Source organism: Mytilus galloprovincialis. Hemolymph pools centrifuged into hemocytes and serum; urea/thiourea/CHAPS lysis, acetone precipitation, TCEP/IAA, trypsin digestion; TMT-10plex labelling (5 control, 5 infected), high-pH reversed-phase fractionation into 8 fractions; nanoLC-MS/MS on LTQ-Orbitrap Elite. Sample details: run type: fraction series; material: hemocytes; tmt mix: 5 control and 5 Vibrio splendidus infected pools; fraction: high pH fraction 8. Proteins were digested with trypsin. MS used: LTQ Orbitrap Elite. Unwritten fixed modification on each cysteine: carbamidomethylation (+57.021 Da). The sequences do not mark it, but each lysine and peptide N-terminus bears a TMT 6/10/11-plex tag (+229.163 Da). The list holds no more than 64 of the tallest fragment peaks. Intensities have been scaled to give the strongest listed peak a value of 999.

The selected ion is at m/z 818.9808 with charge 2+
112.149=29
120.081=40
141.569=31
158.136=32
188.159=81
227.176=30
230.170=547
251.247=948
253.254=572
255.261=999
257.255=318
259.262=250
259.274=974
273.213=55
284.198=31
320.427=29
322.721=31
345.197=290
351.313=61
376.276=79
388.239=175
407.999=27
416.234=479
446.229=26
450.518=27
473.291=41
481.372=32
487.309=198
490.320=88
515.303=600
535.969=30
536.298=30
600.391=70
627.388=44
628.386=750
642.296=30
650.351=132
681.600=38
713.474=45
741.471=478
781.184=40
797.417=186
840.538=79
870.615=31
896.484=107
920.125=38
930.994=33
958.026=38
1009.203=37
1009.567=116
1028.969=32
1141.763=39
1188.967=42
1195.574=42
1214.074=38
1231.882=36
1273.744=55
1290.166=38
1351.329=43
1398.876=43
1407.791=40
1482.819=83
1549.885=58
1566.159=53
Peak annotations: 376.276 y1 +K, 490.320 y2 +N, 650.351 y3 +C, 797.417 y4 +F, 896.484 y5 +V, 1009.567 y6 +L, 345.197 b1 +D, 416.234 b2 +A, 515.303 b3 +V, 628.386 b4 +L, 741.471 b5 +L, 840.538 b6 +V, 473.291 y2-NH3, 388.239 a2, 487.309 a3, 600.391 a4, 713.474 a5, 284.198 int AVL, 120.081 imm F, 230.170 cleaved tag
Proposed sequence: DAVLLVFCNK
Chance of being right: 99%
Competing matches: none close
Calculated mass: 1635.9424 Da
Precursor error: +2.8 ppm
Explained intensity: 45%
Species: Mytilus galloprovincialis
Precursor neutral mass: 1635.947 Da
Order not fixed by the main ion series: none